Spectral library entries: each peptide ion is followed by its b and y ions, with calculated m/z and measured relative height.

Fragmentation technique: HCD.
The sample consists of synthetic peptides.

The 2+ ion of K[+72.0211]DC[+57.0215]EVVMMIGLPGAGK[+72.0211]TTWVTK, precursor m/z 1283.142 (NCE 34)
  147.113 0.049 y_1
  248.160 0.117 y_2
  316.150 0.251 b_2
  347.229 0.069 y_3
  533.308 0.111 y_4
  634.356 0.151 y_5
  735.404 0.122 y_6
  935.520 0.044 y_7
  992.541 0.078 y_8
  1063.578 0.034 y_9
  1217.652 1.000 y_11
  1330.737 0.056 y_12
  1387.758 0.210 y_13
  1500.842 0.074 y_14

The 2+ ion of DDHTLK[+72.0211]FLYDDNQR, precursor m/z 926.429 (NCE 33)
  175.119 1.000 y_1
  368.120 0.278 b_3
  417.220 0.411 y_3
  469.168 0.363 b_4
  532.247 0.238 y_4
  923.422 0.306 y_7
  1070.490 0.409 y_8
  1270.606 0.429 y_9
  1383.690 0.321 y_10
  1484.738 0.317 y_11

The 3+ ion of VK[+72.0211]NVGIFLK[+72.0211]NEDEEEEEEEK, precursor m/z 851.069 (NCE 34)
  147.113 1.000 y_1
  276.155 0.330 y_2
  300.192 0.663 b_2
  342.208 0.379 b_6++
  405.198 0.182 y_3
  414.235 0.721 b_3
  513.303 0.387 b_4
  534.241 0.496 y_4
  570.325 0.238 b_5
  663.283 0.317 y_5
  683.409 0.677 b_6
  792.326 0.472 y_6
  830.477 0.409 b_7
  921.368 0.438 y_7
  943.561 0.275 b_8
  1050.411 0.429 y_8
  1165.438 0.825 y_9
  1408.523 0.792 y_11
  1608.640 0.252 y_12

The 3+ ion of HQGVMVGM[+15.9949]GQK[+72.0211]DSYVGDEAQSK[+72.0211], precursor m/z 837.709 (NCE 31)
  110.071 0.236 y_1++
  219.134 0.011 y_1
  266.125 0.215 b_2
  277.131 0.008 b_5++
  323.146 0.048 b_3
  326.665 0.011 b_6++
  355.176 0.047 b_7++
  422.215 0.312 b_4
  428.694 0.036 b_8++
  453.214 0.017 y_8++
  521.234 0.025 b_10++
  534.746 0.005 y_9++
  553.255 0.309 b_5
  578.262 0.023 y_10++
  621.292 0.168 b_11++
  634.304 0.307 y_5
  652.324 0.526 b_6
  678.805 0.027 b_12++
  709.345 0.212 b_7
  722.321 0.080 b_13++
  749.331 0.111 y_6
  803.853 0.008 b_14++
  806.353 1.000 y_7
  828.373 0.055 y_14++
  853.387 0.004 b_15++
  856.380 0.208 b_8
  905.421 0.507 y_8
  913.402 0.088 b_9
  930.402 0.062 y_16++
  1041.460 0.212 b_10
  1068.484 0.171 y_9
  1103.481 0.003 b_20++
  1155.516 0.222 y_10
  1187.531 0.007 y_21++
  1241.577 0.012 b_11
  1270.543 0.296 y_11
  1356.604 0.030 b_12
  1443.635 0.018 b_13
  1470.659 0.076 y_12
  1598.718 0.007 y_13
  1606.699 0.004 b_14
  1655.740 0.008 y_14

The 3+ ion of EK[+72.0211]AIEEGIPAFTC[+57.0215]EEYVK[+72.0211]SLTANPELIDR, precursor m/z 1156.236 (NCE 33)
  175.119 0.737 y_1
  290.146 0.192 y_2
  330.166 0.155 b_2
  401.203 0.360 b_3
  403.230 0.194 y_3
  514.287 0.185 b_4
  516.314 0.206 y_4
  742.409 0.455 y_6
  829.394 0.318 b_7
  856.452 0.789 y_7
  927.489 0.706 y_8
  942.478 0.520 b_8
  1028.537 1.000 y_9
  1039.531 0.585 b_9
  1110.568 0.295 b_10
  1141.621 0.453 y_10
  1179.070 0.257 y_19++
  1228.653 0.864 y_11
  1348.168 0.183 y_23++
  1428.769 0.489 y_12
  1527.838 0.479 y_13

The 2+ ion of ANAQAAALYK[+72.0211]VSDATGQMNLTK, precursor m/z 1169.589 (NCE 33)
  147.113 0.109 y_1
  186.087 0.367 b_2
  248.160 0.229 y_2
  257.124 0.436 b_3
  385.183 0.292 b_4
  456.220 0.355 b_5
  475.287 0.344 y_4
  527.257 0.220 b_6
  598.294 0.237 b_7
  606.328 0.381 y_5
  711.378 0.161 b_8
  791.408 0.435 y_7
  874.442 0.129 b_9
  892.456 0.392 y_8
  963.493 0.591 y_9
  1078.520 0.302 y_10
  1165.552 1.000 y_11
  1264.620 0.623 y_12
  1464.736 0.515 y_13
  1627.800 0.440 y_14
  1740.884 0.195 y_15
  1811.921 0.194 y_16

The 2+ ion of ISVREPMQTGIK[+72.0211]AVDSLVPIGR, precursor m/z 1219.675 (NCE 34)
  175.119 0.230 y_1
  201.123 0.068 b_2
  232.140 0.083 y_2
  442.277 0.474 y_4
  456.293 0.172 b_4
  541.346 0.055 y_5
  585.336 0.126 b_5
  741.462 1.000 y_7
  1026.594 0.113 y_10
  1212.641 0.120 b_11
  1396.816 0.053 y_13
  1625.922 0.056 y_15
  1697.889 0.220 b_15
  1854.015 0.057 y_17

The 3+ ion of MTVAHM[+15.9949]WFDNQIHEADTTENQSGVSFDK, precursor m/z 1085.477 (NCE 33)
  147.113 0.690 y_1
  262.140 0.627 y_2
  409.208 0.440 y_3
  496.240 1.000 y_4
  540.260 0.382 b_5
  687.295 0.398 b_6
  689.289 0.400 b_11++
  739.362 0.505 y_7
  981.464 0.503 y_9
  1312.602 0.611 y_12
  1490.656 0.604 b_12
  1498.666 0.545 y_14

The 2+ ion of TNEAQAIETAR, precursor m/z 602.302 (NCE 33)
  175.119 0.244 y_1
  216.098 0.724 b_2
  246.156 0.055 y_2
  345.140 0.421 b_3
  347.204 0.218 y_3
  416.178 0.144 b_4
  476.246 0.404 y_4
  544.236 0.027 b_5
  589.330 0.526 y_5
  615.273 0.032 b_6
  660.367 0.998 y_6
  788.426 0.927 y_7
  859.463 1.000 y_8
  988.506 0.718 y_9
  1102.549 0.034 y_10

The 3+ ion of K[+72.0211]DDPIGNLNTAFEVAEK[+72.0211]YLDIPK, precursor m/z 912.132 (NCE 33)
  147.113 0.568 y_1
  244.166 0.126 y_2
  357.250 0.106 y_3
  797.922 0.240 y_13++
  848.446 0.558 y_14++
  905.467 1.000 y_15++
  1210.123 0.295 y_21++
  1594.836 0.403 y_13
  1695.884 0.328 y_14
  1809.927 0.406 y_15

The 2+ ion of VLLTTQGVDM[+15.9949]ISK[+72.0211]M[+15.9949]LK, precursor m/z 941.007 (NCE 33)
  147.113 0.128 y_1
  213.160 1.000 b_2
  260.197 0.087 y_2
  326.244 0.204 b_3
  407.232 0.287 y_3
  427.292 0.121 b_4
  528.339 0.053 b_5
  607.348 0.138 y_4
  694.380 0.398 y_5
  807.464 0.168 y_6
  954.500 0.120 y_7
  1069.527 0.267 y_8
  1168.595 0.113 y_9
  1225.617 0.452 y_10
  1353.675 0.106 y_11
  1454.723 0.117 y_12
  1555.771 0.063 y_13

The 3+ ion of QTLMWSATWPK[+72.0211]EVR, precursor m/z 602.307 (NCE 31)
  175.119 0.068 y_1
  202.119 0.013 y_3++
  230.114 0.047 b_2
  274.187 0.118 y_2
  302.177 0.006 y_4++
  343.198 0.050 b_3
  350.703 0.365 y_5++
  403.230 0.058 y_3
  443.743 0.052 y_6++
  474.238 0.046 b_4
  494.267 0.008 y_7++
  573.301 0.008 y_9++
  603.346 0.106 y_4
  660.317 0.014 b_5
  700.399 1.000 y_5
  747.349 0.014 b_6
  788.403 0.003 y_12++
  818.387 0.014 b_7
  886.478 0.139 y_6
  919.434 0.014 b_8
  987.526 0.064 y_7
  1058.563 0.016 y_8
  1105.514 0.001 b_9
  1145.595 0.007 y_9
  1331.674 0.001 y_10